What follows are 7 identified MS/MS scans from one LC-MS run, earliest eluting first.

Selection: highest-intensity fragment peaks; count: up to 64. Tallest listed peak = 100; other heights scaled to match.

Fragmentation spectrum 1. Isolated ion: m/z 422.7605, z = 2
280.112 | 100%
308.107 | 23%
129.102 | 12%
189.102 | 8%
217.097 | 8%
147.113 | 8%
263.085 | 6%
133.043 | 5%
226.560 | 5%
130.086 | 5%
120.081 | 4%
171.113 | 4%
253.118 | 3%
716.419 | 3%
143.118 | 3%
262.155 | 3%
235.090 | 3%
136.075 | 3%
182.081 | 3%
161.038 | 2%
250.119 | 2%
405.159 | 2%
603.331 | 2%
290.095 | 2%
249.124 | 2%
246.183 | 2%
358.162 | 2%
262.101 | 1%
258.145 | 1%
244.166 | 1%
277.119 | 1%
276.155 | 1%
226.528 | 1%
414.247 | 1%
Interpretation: KLEDIVK, probability 90%
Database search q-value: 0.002; Protein's organism: Fervidobacterium pennivorans
Ions assigned:
280.112 | 100% (none)
308.107 | 23% (none)
129.102 | 12% (y1-H2O)
189.102 | 8% (none)
217.097 | 8% (none)
147.113 | 8% (y1)
263.085 | 6% (none)
133.043 | 5% (none)
226.560 | 5% (none)
130.086 | 5% (y1-NH3)
120.081 | 4% (none)
171.113 | 4% (none)
253.118 | 3% (none)
716.419 | 3% (y6)
143.118 | 3% (none)
262.155 | 3% (none)
235.090 | 3% (none)
136.075 | 3% (none)
182.081 | 3% (none)
161.038 | 2% (none)
250.119 | 2% (none)
405.159 | 2% (none)
603.331 | 2% (y5)
290.095 | 2% (none)
249.124 | 2% (none)
246.183 | 2% (y2)
358.162 | 2% (none)
262.101 | 1% (none)
258.145 | 1% (none)
244.166 | 1% (none)
277.119 | 1% (none)
276.155 | 1% (none)
226.528 | 1% (none)
414.247 | 1% (parent-NH3^2+)

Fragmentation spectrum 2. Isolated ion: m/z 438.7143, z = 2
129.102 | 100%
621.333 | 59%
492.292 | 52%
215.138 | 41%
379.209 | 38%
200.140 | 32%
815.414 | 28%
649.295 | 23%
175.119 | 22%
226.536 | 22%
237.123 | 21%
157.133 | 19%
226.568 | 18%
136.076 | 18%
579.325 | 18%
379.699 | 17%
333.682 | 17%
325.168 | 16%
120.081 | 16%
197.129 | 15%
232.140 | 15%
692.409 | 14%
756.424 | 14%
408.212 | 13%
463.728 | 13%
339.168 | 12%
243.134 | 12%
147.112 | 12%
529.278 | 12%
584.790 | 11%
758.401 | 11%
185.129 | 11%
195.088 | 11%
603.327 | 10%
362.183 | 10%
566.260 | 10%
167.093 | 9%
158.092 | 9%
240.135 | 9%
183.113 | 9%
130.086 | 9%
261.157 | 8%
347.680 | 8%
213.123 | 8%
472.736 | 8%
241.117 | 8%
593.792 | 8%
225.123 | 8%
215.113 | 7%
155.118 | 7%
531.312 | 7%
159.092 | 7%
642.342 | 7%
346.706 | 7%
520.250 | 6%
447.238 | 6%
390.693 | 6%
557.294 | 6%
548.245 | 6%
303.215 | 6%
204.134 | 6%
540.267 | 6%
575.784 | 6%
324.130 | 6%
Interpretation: NISDWNK, probability 90%
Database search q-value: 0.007; Protein's organism: Fervidobacterium pennivorans
Ions assigned:
129.102 | 100% (y1-H2O)
621.333 | 59% (none)
492.292 | 52% (none)
215.138 | 41% (none)
379.209 | 38% (none)
200.140 | 32% (a2)
815.414 | 28% (none)
649.295 | 23% (y5)
175.119 | 22% (none)
226.536 | 22% (none)
237.123 | 21% (none)
157.133 | 19% (none)
226.568 | 18% (none)
136.076 | 18% (none)
579.325 | 18% (none)
379.699 | 17% (none)
333.682 | 17% (none)
325.168 | 16% (none)
120.081 | 16% (none)
197.129 | 15% (none)
232.140 | 15% (none)
692.409 | 14% (none)
756.424 | 14% (none)
408.212 | 13% (none)
463.728 | 13% (none)
339.168 | 12% (none)
243.134 | 12% (none)
147.112 | 12% (y1)
529.278 | 12% (none)
584.790 | 11% (none)
758.401 | 11% (none)
185.129 | 11% (none)
195.088 | 11% (none)
603.327 | 10% (none)
362.183 | 10% (none)
566.260 | 10% (none)
167.093 | 9% (none)
158.092 | 9% (none)
240.135 | 9% (none)
183.113 | 9% (none)
130.086 | 9% (y1-NH3)
261.157 | 8% (y2)
347.680 | 8% (none)
213.123 | 8% (none)
472.736 | 8% (none)
241.117 | 8% (none)
593.792 | 8% (none)
225.123 | 8% (none)
215.113 | 7% (none)
155.118 | 7% (none)
531.312 | 7% (none)
159.092 | 7% (Imm-W)
642.342 | 7% (none)
346.706 | 7% (none)
520.250 | 6% (none)
447.238 | 6% (y3)
390.693 | 6% (none)
557.294 | 6% (none)
548.245 | 6% (none)
303.215 | 6% (none)
204.134 | 6% (none)
540.267 | 6% (none)
575.784 | 6% (none)
324.130 | 6% (none)
Probable second peptide in the scan: KELEGHELFGR, 3+, precursor 438.90. Ions: 175.119 -> y1, 232.140 -> y2, 379.209 -> y3, 492.292 -> y4, 557.294 -> b5, 621.333 -> y5, 815.414 -> y7

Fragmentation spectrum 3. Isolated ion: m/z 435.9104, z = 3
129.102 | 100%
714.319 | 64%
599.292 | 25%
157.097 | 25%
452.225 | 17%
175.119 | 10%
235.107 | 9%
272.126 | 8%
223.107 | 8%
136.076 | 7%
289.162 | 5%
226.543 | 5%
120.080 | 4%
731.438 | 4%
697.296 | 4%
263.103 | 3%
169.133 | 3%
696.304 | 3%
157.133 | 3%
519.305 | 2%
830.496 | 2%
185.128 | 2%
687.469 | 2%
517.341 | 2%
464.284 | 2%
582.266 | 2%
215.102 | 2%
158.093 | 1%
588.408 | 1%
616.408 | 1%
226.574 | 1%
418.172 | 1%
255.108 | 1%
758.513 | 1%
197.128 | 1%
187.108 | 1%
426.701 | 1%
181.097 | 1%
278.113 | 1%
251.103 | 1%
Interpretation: SYQPVDVTIKR, probability 90%
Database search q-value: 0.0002; Protein's organism: Fervidobacterium pennivorans
Ions assigned:
129.102 | 100% (none)
714.319 | 64% (none)
599.292 | 25% (none)
157.097 | 25% (none)
452.225 | 17% (none)
175.119 | 10% (y1)
235.107 | 9% (none)
272.126 | 8% (none)
223.107 | 8% (a2)
136.076 | 7% (Imm-Y)
289.162 | 5% (none)
226.543 | 5% (none)
120.080 | 4% (none)
731.438 | 4% (y6)
697.296 | 4% (none)
263.103 | 3% (none)
169.133 | 3% (none)
696.304 | 3% (none)
157.133 | 3% (none)
519.305 | 2% (y9-H2O^2+)
830.496 | 2% (y7)
185.128 | 2% (none)
687.469 | 2% (none)
517.341 | 2% (y4)
464.284 | 2% (y8^2+)
582.266 | 2% (none)
215.102 | 2% (none)
158.093 | 1% (y1-NH3)
588.408 | 1% (none)
616.408 | 1% (y5)
226.574 | 1% (none)
418.172 | 1% (none)
255.108 | 1% (none)
758.513 | 1% (none)
197.128 | 1% (none)
187.108 | 1% (none)
426.701 | 1% (none)
181.097 | 1% (none)
278.113 | 1% (none)
251.103 | 1% (b2)

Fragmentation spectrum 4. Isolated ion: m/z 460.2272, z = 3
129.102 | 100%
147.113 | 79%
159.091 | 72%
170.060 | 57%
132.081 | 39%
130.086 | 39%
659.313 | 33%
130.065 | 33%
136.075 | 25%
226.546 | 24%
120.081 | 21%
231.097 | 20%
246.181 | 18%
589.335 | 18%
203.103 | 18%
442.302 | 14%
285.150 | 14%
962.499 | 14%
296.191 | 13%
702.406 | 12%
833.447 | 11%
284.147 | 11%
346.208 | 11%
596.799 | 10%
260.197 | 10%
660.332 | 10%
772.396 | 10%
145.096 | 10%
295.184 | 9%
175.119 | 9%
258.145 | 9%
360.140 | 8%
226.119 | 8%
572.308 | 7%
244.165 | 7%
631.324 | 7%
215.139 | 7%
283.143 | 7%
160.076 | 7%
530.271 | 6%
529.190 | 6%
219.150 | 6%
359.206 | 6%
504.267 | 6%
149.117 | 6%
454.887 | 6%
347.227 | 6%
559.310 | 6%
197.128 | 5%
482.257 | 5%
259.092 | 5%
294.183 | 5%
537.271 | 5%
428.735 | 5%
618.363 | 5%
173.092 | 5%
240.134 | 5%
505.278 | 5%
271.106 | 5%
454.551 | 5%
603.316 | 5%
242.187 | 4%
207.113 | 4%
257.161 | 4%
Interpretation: WTEEMLKDAQK, probability 99%
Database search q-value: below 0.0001; Protein's organism: Fervidobacterium pennivorans
Ions assigned:
129.102 | 100% (y1-H2O)
147.113 | 79% (y1)
159.091 | 72% (Imm-W)
170.060 | 57% (none)
132.081 | 39% (none)
130.086 | 39% (y1-NH3)
659.313 | 33% (none)
130.065 | 33% (none)
136.075 | 25% (none)
226.546 | 24% (none)
120.081 | 21% (none)
231.097 | 20% (none)
246.181 | 18% (none)
589.335 | 18% (y5)
203.103 | 18% (none)
442.302 | 14% (none)
285.150 | 14% (none)
962.499 | 14% (y8)
296.191 | 13% (none)
702.406 | 12% (y6)
833.447 | 11% (y7)
284.147 | 11% (none)
346.208 | 11% (y3)
596.799 | 10% (y10^2+)
260.197 | 10% (none)
660.332 | 10% (none)
772.396 | 10% (none)
145.096 | 10% (none)
295.184 | 9% (none)
175.119 | 9% (none)
258.145 | 9% (y2-NH3)
360.140 | 8% (internal-TEE)
226.119 | 8% (none)
572.308 | 7% (y5-NH3)
244.165 | 7% (none)
631.324 | 7% (none)
215.139 | 7% (none)
283.143 | 7% (none)
160.076 | 7% (none)
530.271 | 6% (none)
529.190 | 6% (none)
219.150 | 6% (none)
359.206 | 6% (none)
504.267 | 6% (none)
149.117 | 6% (none)
454.887 | 6% (parent-NH3^3+ 13C)
347.227 | 6% (none)
559.310 | 6% (none)
197.128 | 5% (none)
482.257 | 5% (none)
259.092 | 5% (none)
294.183 | 5% (none)
537.271 | 5% (y9-H2O^2+)
428.735 | 5% (none)
618.363 | 5% (none)
173.092 | 5% (none)
240.134 | 5% (none)
505.278 | 5% (none)
271.106 | 5% (none)
454.551 | 5% (parent-NH3^3+)
603.316 | 5% (none)
242.187 | 4% (none)
207.113 | 4% (none)
257.161 | 4% (y2-H2O)

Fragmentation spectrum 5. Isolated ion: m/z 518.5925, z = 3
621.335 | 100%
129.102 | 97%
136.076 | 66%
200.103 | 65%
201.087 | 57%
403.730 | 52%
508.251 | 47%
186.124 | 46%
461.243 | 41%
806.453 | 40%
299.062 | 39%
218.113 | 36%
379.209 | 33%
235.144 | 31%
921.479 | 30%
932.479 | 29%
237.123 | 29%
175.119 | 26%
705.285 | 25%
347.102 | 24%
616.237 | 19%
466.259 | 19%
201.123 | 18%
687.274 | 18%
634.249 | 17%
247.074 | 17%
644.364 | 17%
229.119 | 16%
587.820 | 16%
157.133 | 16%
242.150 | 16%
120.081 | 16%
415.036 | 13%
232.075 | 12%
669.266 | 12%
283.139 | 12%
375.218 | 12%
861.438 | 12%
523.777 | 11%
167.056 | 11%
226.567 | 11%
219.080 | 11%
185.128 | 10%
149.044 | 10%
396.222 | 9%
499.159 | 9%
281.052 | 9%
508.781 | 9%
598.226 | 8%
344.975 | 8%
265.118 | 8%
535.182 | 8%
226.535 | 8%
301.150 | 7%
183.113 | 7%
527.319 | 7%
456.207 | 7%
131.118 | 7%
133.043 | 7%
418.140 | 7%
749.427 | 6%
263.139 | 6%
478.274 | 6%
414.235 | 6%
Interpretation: YVDMIANDDTIKR, probability 90%
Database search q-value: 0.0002; Protein's organism: Fervidobacterium pennivorans
Ions assigned:
621.335 | 100% (none)
129.102 | 97% (none)
136.076 | 66% (Imm-Y)
200.103 | 65% (none)
201.087 | 57% (none)
403.730 | 52% (none)
508.251 | 47% (none)
186.124 | 46% (none)
461.243 | 41% (none)
806.453 | 40% (none)
299.062 | 39% (none)
218.113 | 36% (none)
379.209 | 33% (none)
235.144 | 31% (a2)
921.479 | 30% (none)
932.479 | 29% (y8)
237.123 | 29% (none)
175.119 | 26% (y1)
705.285 | 25% (none)
347.102 | 24% (none)
616.237 | 19% (none)
466.259 | 19% (none)
201.123 | 18% (none)
687.274 | 18% (none)
634.249 | 17% (none)
247.074 | 17% (none)
644.364 | 17% (none)
229.119 | 16% (none)
587.820 | 16% (none)
157.133 | 16% (none)
242.150 | 16% (none)
120.081 | 16% (none)
415.036 | 13% (none)
232.075 | 12% (none)
669.266 | 12% (none)
283.139 | 12% (none)
375.218 | 12% (none)
861.438 | 12% (y7)
523.777 | 11% (none)
167.056 | 11% (none)
226.567 | 11% (none)
219.080 | 11% (none)
185.128 | 10% (none)
149.044 | 10% (none)
396.222 | 9% (none)
499.159 | 9% (none)
281.052 | 9% (none)
508.781 | 9% (none)
598.226 | 8% (none)
344.975 | 8% (none)
265.118 | 8% (none)
535.182 | 8% (none)
226.535 | 8% (none)
301.150 | 7% (none)
183.113 | 7% (none)
527.319 | 7% (none)
456.207 | 7% (none)
131.118 | 7% (none)
133.043 | 7% (none)
418.140 | 7% (none)
749.427 | 6% (none)
263.139 | 6% (b2)
478.274 | 6% (none)
414.235 | 6% (none)

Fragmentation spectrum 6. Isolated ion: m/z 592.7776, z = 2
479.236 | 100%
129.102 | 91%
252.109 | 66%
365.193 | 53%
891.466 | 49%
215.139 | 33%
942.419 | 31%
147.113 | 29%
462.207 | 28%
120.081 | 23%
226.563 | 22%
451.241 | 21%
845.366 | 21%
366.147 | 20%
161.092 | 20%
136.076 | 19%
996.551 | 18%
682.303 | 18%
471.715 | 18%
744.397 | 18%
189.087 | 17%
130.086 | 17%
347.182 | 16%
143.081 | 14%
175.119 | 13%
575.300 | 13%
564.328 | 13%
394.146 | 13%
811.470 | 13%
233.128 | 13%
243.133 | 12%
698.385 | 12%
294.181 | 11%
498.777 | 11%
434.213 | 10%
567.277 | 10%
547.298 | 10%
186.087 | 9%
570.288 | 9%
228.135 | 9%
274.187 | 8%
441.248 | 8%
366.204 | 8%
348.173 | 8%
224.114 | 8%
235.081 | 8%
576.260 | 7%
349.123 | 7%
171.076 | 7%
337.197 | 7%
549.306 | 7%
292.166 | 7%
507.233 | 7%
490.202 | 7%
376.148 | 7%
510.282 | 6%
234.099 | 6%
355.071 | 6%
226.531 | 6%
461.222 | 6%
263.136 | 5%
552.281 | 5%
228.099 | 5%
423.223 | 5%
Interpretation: IEPYDGSFEK, probability 98%
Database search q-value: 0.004; Protein's organism: Fervidobacterium pennivorans
Ions assigned:
479.236 | 100% (none)
129.102 | 91% (y1-H2O)
252.109 | 66% (none)
365.193 | 53% (none)
891.466 | 49% (none)
215.139 | 33% (a2)
942.419 | 31% (y8)
147.113 | 29% (y1)
462.207 | 28% (none)
120.081 | 23% (Imm-F)
226.563 | 22% (none)
451.241 | 21% (none)
845.366 | 21% (y7)
366.147 | 20% (none)
161.092 | 20% (none)
136.076 | 19% (Imm-Y)
996.551 | 18% (none)
682.303 | 18% (y6)
471.715 | 18% (y8^2+)
744.397 | 18% (none)
189.087 | 17% (none)
130.086 | 17% (y1-NH3)
347.182 | 16% (none)
143.081 | 14% (none)
175.119 | 13% (none)
575.300 | 13% (none)
564.328 | 13% (none)
394.146 | 13% (none)
811.470 | 13% (none)
233.128 | 13% (none)
243.133 | 12% (b2)
698.385 | 12% (none)
294.181 | 11% (none)
498.777 | 11% (none)
434.213 | 10% (none)
567.277 | 10% (y5)
547.298 | 10% (none)
186.087 | 9% (none)
570.288 | 9% (none)
228.135 | 9% (none)
274.187 | 8% (none)
441.248 | 8% (none)
366.204 | 8% (none)
348.173 | 8% (none)
224.114 | 8% (none)
235.081 | 8% (none)
576.260 | 7% (none)
349.123 | 7% (none)
171.076 | 7% (none)
337.197 | 7% (none)
549.306 | 7% (none)
292.166 | 7% (none)
507.233 | 7% (none)
490.202 | 7% (none)
376.148 | 7% (internal-PYD)
510.282 | 6% (none)
234.099 | 6% (none)
355.071 | 6% (none)
226.531 | 6% (none)
461.222 | 6% (none)
263.136 | 5% (none)
552.281 | 5% (none)
228.099 | 5% (none)
423.223 | 5% (y3)

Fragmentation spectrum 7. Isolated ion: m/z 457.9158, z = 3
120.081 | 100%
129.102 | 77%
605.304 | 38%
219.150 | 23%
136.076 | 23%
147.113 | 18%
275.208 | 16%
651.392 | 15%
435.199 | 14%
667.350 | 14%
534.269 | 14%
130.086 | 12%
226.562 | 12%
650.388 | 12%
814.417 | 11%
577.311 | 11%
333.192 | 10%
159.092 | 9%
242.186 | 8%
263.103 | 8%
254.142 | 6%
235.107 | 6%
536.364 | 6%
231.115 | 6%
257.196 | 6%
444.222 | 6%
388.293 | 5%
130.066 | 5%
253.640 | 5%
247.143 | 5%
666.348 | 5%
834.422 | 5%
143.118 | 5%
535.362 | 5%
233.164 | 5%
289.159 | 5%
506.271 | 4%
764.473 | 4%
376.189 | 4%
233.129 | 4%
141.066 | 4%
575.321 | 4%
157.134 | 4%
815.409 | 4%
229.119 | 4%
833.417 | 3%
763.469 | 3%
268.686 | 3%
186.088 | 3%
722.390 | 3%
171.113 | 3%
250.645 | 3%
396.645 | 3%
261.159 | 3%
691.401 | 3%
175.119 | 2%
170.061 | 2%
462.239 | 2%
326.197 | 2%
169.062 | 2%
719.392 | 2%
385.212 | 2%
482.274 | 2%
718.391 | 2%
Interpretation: KKYTEFLEWK, probability 99%
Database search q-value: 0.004; Protein's organism: Fervidobacterium pennivorans
Ions assigned:
120.081 | 100% (Imm-F)
129.102 | 77% (b2^2+)
605.304 | 38% (none)
219.150 | 23% (none)
136.076 | 23% (Imm-Y)
147.113 | 18% (y1)
275.208 | 16% (none)
651.392 | 15% (none)
435.199 | 14% (none)
667.350 | 14% (none)
534.269 | 14% (none)
130.086 | 12% (y1-NH3)
226.562 | 12% (none)
650.388 | 12% (none)
814.417 | 11% (none)
577.311 | 11% (none)
333.192 | 10% (y2)
159.092 | 9% (Imm-W)
242.186 | 8% (none)
263.103 | 8% (none)
254.142 | 6% (none)
235.107 | 6% (none)
536.364 | 6% (none)
231.115 | 6% (none)
257.196 | 6% (b2)
444.222 | 6% (y3-H2O)
388.293 | 5% (none)
130.066 | 5% (none)
253.640 | 5% (none)
247.143 | 5% (none)
666.348 | 5% (none)
834.422 | 5% (none)
143.118 | 5% (none)
535.362 | 5% (none)
233.164 | 5% (none)
289.159 | 5% (none)
506.271 | 4% (none)
764.473 | 4% (none)
376.189 | 4% (none)
233.129 | 4% (none)
141.066 | 4% (none)
575.321 | 4% (y4)
157.134 | 4% (none)
815.409 | 4% (none)
229.119 | 4% (none)
833.417 | 3% (y6-H2O)
763.469 | 3% (none)
268.686 | 3% (none)
186.088 | 3% (none)
722.390 | 3% (y5)
171.113 | 3% (none)
250.645 | 3% (none)
396.645 | 3% (none)
261.159 | 3% (b4^2+)
691.401 | 3% (none)
175.119 | 2% (none)
170.061 | 2% (none)
462.239 | 2% (y3)
326.197 | 2% (none)
169.062 | 2% (none)
719.392 | 2% (none)
385.212 | 2% (none)
482.274 | 2% (none)
718.391 | 2% (none)
Probable second peptide in the scan: YRDVAIDFLKK, 3+, precursor 456.59. Ions: 275.208 -> y2, 388.293 -> y3, 435.199 -> b3, 534.269 -> b4, 535.362 -> y4, 605.304 -> b5, 650.388 -> y5, 718.391 -> b6, 763.469 -> y6

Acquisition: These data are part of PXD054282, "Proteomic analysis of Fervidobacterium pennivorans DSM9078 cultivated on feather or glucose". Taxonomy: Fervidobacterium pennivorans DSM 9078. The study asks which enzymes the thermophilic anaerobe Fervidobacterium pennivorans DSM 9078 uses to degrade chicken feather keratin. Cells were grown with feather or glucose as the sole carbon source, and both the cellular proteome and the exoproteome were analysed by label-free shotgun proteomics. Sample details: strain: DSM 9078; genome: CP003260. Protease used: trypsin. Instrument of acquisition: Orbitrap Exploris 480.